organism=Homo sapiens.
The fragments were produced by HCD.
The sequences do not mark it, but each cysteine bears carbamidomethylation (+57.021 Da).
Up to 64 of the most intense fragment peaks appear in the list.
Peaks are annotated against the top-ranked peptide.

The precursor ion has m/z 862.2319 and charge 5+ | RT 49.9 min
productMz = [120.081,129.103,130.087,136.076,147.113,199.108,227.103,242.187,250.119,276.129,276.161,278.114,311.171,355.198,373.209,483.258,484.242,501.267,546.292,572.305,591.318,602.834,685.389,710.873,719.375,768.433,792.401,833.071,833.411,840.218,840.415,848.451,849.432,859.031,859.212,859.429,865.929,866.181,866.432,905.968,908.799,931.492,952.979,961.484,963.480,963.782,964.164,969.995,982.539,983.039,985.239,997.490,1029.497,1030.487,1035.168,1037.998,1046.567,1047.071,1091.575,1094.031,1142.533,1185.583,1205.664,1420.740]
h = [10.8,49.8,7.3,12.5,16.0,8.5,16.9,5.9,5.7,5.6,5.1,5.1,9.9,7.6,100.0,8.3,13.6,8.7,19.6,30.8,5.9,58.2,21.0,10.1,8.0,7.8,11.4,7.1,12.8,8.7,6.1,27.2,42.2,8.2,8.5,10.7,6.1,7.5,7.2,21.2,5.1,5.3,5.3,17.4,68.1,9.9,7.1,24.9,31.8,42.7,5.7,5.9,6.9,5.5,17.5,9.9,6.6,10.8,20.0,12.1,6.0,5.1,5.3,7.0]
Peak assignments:
  120.08 immonium F
  129.10 y1-H2O
  130.09 y1-NH3
  136.08 immonium Y
  147.11 y1
  199.11 int PE-CO
  227.10 int PE
  242.19 int IK
  250.12 int NY-CO
  278.11 int NY
  355.20 y3-H2O
  373.21 y3
  483.26 y4-H2O
  484.24 y4-NH3
  501.27 y4
  546.29 y9++
  572.31 y5
  602.83 y10++
  685.39 y6
  710.87 y12++
  792.40 y13++
  840.42 y14-H2O++
  848.45 y7
  849.43 y14++
  905.97 y15++
  908.80 b24+++
  961.48 b18-H2O++
  963.48 y8
  970.00 y16++
  1035.17 b27+++
  1091.58 y9
  1185.58 y29+++
  1420.74 y12
Proposed sequence: N(+0.98)PLVTLGGNKESFQQPEVRLCQLNYTDIKDYLAQPEK
P(correct): 0.30
Competing matches: NPLVTLGGN(+0.98)KESFQQPEVRLCQLNYTDIKDYLAQPEK (0.20); NPLVTLGGNKESFQ(+0.98)QPEVRLCQLNYTDIKDYLAQPEK (0.10); NPLVTLGGNKESFQQ(+0.98)PEVRLCQLNYTDIKDYLAQPEK (0.10); none of these (0.30)
Observed mass: 4306.123 Da